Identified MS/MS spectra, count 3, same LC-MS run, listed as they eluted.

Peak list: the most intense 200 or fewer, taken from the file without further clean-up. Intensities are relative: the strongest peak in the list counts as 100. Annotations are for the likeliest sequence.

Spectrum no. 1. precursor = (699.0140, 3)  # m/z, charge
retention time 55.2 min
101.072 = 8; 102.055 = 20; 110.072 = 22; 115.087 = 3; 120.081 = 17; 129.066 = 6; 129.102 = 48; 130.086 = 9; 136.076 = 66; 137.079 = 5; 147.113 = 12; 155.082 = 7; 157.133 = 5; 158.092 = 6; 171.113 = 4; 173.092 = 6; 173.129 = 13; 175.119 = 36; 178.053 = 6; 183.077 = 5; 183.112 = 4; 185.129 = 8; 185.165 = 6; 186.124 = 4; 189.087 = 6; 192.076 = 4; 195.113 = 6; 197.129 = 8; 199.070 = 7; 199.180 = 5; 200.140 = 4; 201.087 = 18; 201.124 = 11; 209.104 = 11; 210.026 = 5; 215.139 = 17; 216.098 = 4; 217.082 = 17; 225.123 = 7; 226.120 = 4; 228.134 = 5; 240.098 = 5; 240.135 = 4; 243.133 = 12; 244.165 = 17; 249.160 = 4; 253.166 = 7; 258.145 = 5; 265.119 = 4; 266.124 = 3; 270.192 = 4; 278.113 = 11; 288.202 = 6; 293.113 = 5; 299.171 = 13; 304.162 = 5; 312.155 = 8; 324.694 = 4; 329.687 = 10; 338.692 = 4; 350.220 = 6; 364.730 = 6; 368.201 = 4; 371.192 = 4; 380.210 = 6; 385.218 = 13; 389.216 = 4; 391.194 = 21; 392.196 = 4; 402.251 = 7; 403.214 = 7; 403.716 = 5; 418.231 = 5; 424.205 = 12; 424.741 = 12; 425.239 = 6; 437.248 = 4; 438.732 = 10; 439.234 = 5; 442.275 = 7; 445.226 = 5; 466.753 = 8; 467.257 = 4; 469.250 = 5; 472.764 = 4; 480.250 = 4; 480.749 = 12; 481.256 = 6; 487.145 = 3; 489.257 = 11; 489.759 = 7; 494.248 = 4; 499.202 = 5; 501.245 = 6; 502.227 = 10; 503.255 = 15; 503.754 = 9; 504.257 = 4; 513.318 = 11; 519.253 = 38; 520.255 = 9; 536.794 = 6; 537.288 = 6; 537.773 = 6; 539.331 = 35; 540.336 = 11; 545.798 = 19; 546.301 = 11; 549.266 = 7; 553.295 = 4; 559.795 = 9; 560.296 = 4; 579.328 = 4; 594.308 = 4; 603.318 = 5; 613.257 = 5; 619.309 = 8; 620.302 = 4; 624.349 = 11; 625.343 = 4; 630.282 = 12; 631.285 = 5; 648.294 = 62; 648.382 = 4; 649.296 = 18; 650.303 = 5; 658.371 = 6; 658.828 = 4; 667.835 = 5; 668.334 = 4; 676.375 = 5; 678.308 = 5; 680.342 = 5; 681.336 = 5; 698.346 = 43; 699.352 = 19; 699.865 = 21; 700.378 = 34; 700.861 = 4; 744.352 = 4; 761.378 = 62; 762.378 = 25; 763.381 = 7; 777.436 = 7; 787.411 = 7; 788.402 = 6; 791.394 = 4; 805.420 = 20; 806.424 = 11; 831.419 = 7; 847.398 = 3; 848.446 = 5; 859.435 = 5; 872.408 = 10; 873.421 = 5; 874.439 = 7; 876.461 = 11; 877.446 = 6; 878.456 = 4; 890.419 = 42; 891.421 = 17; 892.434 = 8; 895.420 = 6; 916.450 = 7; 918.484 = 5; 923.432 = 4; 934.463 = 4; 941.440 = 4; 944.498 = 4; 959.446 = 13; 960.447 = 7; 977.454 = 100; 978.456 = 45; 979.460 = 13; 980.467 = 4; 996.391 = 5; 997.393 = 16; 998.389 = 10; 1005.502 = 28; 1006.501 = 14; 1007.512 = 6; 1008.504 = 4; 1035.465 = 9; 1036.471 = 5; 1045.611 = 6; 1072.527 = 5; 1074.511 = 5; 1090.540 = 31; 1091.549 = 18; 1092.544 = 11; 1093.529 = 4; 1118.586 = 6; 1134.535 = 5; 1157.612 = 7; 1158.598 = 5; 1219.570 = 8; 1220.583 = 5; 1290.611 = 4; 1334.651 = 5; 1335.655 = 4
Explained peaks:
101.072	imm(Q)
102.055	imm(E)
136.076	imm(Y)
137.079	imm(Y) 13C
158.092	y1-NH3
173.092	EA-CO internal
173.129	LS-CO internal
175.119	y1
183.077	EA-H2O internal
183.112	LS-H2O internal
189.087	SE-CO internal
199.070	SE-H2O internal
201.087	EA internal
201.124	LS internal
215.139	EL-CO internal
216.098	QS internal
217.082	SE internal
225.123	EL-H2O internal
243.133	EL internal
253.166	b2-NH3
265.119	YE-CO internal
270.192	b2
293.113	YE internal
304.162	y2
329.687	b5-H2O++
338.692	b5++
371.192	LEQ internal
385.218	b3
391.194	y3
392.196	y3 13C
403.214	b6++
403.716	b6++ 13C
438.732	b7++
439.234	b7++ 13C
494.248	b8-H2O++
501.245	y4-H2O
502.227	y4-NH3
503.255	b8++
503.754	b8++ 13C
504.257	b8++ 13C2
513.318	b4
519.253	y4
520.255	y4 13C
559.795	b9++
560.296	b9++ 13C
594.308	b10-H2O++
603.318	b10++
630.282	y5-H2O
631.285	y5-H2O 13C
648.294	y5
648.382	a5
649.296	y5 13C
650.303	y5 13C2
658.371	b5-H2O
658.828	b11-H2O++
667.835	b11++
668.334	b11++ 13C
676.375	b5
744.352	y6-NH3
761.378	y6
762.378	y6 13C
763.381	y6 13C2
787.411	b6-H2O
788.402	b6-NH3
805.420	b6
806.424	b6 13C
847.398	y14-NH3++
859.435	b7-NH3
872.408	y7-H2O
876.461	b7
890.419	y7
891.421	y7 13C
959.446	y8-H2O
960.447	y8-H2O 13C
977.454	y8
978.456	y8 13C
979.460	y8 13C2
980.467	y8 13C3
1005.502	b8
1006.501	b8 13C
1007.512	b8 13C2
1072.527	y9-H2O
1090.540	y9
1091.549	y9 13C
1092.544	y9 13C2
1118.586	b9
1219.570	y10
1220.583	y10 13C
1290.611	y11
1334.651	b11
1335.655	b11 13C
Plausible peptides: {"LRDKYEAELSELEQSER": "99%"}
Mods: none
Theoretical neutral mass: 2094.0229 Da
Precursor mass error: -1.3 ppm
Explained intensity: 57%
From protein: Centrosomal protein of 131 kDa (CEP131, Q9UPN4)
Residues: 929-945

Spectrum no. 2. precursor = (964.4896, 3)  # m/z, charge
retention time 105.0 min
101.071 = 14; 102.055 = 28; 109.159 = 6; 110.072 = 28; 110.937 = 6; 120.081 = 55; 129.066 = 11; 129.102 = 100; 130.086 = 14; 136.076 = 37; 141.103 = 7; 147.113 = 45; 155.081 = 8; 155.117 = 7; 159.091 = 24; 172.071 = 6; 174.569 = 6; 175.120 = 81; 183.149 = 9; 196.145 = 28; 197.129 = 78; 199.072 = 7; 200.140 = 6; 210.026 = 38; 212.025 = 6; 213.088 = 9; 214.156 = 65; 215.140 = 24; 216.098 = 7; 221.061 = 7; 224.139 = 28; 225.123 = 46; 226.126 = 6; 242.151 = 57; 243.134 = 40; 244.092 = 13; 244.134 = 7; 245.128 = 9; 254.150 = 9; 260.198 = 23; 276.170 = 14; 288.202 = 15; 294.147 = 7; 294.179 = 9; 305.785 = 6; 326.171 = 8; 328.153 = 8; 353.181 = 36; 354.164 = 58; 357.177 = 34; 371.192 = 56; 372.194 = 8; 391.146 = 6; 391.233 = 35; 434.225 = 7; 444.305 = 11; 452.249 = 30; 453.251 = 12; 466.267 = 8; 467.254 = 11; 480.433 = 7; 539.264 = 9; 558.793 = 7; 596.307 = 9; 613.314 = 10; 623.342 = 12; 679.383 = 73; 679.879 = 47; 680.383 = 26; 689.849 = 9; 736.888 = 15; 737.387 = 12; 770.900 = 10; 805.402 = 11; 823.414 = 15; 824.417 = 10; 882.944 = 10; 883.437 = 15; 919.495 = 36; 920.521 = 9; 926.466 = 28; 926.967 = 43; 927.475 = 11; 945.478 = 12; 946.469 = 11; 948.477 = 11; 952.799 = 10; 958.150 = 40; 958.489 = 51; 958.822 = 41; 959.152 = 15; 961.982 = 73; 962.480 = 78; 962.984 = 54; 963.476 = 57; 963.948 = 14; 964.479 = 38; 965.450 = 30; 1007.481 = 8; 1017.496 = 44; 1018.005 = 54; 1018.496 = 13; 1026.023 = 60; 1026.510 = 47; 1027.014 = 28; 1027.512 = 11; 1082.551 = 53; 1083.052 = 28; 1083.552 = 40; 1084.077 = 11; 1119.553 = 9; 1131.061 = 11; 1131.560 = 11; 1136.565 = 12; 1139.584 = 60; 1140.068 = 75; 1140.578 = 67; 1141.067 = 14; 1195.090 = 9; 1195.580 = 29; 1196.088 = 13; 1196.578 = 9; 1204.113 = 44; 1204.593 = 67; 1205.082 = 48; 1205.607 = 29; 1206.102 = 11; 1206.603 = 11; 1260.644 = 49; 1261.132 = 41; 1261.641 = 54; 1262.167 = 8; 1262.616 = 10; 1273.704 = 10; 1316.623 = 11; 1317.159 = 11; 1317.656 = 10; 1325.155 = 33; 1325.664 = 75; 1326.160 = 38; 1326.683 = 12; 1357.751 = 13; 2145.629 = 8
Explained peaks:
101.071	a1
102.055	imm(E)
136.076	imm(Y)
175.120	y1
200.140	KA internal
214.156	a2
215.140	LE-CO internal
216.098	QS internal
224.139	b2-H2O
225.123	b2-NH3
226.126	b2-NH3 13C
242.151	b2
243.134	LE internal
244.092	EN internal
353.181	b3-H2O
354.164	b3-NH3
357.177	LEN internal
371.192	b3
372.194	b3 13C
444.305	y3
466.267	b4-H2O
467.254	b4-NH3
558.793	y9++
613.314	b5
679.383	y11++
679.879	y11++ 13C
680.383	y11++ 13C2
736.888	y12++
737.387	y12++ 13C
823.414	b7-NH3
824.417	b7-NH3 13C
882.944	y14++
926.466	y15++
926.967	y15++ 13C
927.475	y15++ 13C2
958.150	parent-H2O+++
958.489	parent-H2O+++ 13C
958.822	parent-H2O+++ 13C2
959.152	parent-H2O+++ 13C3
961.982	y16++
962.480	y16++ 13C
962.984	y16++ 13C2
1017.496	y17-NH3++
1018.005	y17-NH3++ 13C
1026.023	y17++
1082.551	y18++
1083.052	y18++ 13C
1083.552	y18++ 13C2
1131.061	y19-NH3++
1131.560	y19-NH3++ 13C
1139.584	y19++
1195.090	y20-H2O++
1195.580	y20-NH3++
1196.088	y20-NH3++ 13C
1204.113	y20++
1260.644	y21++
1316.623	y22-NH3++
1325.155	y22++
1325.664	y22++ 13C
1326.160	y22++ 13C2
1357.751	y11
Plausible peptides: {"QLELENLQASYEDLKAQSQEEIRR isolated at M+1": "90%"}
Mods: none
Theoretical neutral mass: 2889.4468 Da
Explained intensity: 55%
From protein: Pericentrin (PCNT, O95613)
Residues: 446-469

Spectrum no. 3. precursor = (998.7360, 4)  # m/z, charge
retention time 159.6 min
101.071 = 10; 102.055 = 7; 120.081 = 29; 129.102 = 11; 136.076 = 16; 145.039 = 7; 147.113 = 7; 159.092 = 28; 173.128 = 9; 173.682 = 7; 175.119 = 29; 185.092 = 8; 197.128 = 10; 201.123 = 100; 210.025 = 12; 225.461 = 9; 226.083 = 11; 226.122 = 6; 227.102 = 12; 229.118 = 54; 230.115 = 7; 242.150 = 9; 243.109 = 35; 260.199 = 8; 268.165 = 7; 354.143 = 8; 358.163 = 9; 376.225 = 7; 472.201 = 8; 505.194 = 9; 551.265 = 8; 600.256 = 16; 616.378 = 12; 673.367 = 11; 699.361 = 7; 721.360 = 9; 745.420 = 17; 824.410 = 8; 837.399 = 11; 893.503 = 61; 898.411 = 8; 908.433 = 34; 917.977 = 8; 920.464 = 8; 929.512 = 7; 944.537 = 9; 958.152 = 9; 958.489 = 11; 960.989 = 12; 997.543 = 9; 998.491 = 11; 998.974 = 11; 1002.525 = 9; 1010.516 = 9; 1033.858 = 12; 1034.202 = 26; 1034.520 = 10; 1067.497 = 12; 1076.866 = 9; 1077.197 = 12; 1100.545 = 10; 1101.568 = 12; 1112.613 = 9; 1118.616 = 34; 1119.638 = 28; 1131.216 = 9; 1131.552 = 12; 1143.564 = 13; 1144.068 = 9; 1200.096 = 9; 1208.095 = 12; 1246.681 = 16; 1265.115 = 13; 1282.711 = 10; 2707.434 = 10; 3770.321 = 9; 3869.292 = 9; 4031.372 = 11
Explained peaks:
101.071	imm(Q)
102.055	imm(E)
136.076	imm(Y)
175.119	y1
201.123	a2
229.118	b2
230.115	TQ internal
242.150	QI internal
243.109	NQ internal
358.163	b3
472.201	b4
600.256	b5
616.378	y5
673.367	y12++
745.420	y6
944.537	y8
960.989	y18++
1010.516	y19++
1033.858	y28+++
1076.866	y29+++
1077.197	y29+++ 13C
1101.568	y10-NH3
1118.616	y10
1131.216	y30+++
1131.552	y30+++ 13C
1143.564	y21++
1144.068	y21++ 13C
1208.095	y22++
1246.681	y11
Plausible peptides: {"DIENQYETQITQIEHEVSSSGQEVQSSAKEVTQLR isolated at M+1": "90%"}
Mods: none
Theoretical neutral mass: 3989.9090 Da
Explained intensity: 46%
From protein: Keratin, type I cytoskeletal 9 (KRT9, P35527)
Residues: 340-374

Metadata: The specimen is from Homo sapiens. Recorded for this sample: material: purified centrosomes; extract: centrosome fraction; method: nanoLC-MS/MS, Q Exactive. Proteolytic enzyme: trypsin. The technique used to fragment the peptides was HCD.